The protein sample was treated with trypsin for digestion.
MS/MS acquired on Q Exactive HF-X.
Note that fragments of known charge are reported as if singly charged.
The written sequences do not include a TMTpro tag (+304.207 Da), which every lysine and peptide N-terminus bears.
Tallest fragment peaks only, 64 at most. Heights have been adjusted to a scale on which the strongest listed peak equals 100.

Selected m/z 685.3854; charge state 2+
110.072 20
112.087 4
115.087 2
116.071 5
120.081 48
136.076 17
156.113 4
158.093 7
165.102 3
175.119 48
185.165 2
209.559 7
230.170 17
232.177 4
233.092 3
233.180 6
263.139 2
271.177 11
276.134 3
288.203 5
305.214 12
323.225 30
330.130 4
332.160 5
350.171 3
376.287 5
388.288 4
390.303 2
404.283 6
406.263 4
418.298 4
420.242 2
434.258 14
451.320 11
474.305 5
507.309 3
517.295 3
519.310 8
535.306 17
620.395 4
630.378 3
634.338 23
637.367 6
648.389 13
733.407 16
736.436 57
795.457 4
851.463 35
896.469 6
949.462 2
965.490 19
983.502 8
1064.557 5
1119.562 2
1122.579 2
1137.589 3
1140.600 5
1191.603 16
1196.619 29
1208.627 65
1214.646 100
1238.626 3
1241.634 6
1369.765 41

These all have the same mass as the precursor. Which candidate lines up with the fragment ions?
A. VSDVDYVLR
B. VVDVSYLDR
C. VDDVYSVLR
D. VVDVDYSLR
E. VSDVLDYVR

The peptide is VDDVYSVLR (C). Ion types: b and y; matched: 4 for A, 2 for B, 12 for C, 3 for D and 2 for E.

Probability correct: 99%
Peaks accounted for: Imm-R-NH3 112.087 | Imm-Y 136.076 | y_1-NH3 158.093 | y_1 175.119 | y_2-NH3 271.177 | y_2 288.203 | whole tag 305.214 | internal DDV 330.130 | internal VYS-H2O 332.160 | internal VYS 350.171 | a_1 376.287 | b_1 404.283 | y_4 474.305 | b_2 519.310 | b_3 634.338 | y_5 637.367 | b_4 733.407 | y_6 736.436 | y_7 851.463 | b_5 896.469 | y_8-NH3 949.462 | b_6-H2O 965.490 | b_6 983.502 | b_7-H2O 1064.557 | precursor 1369.765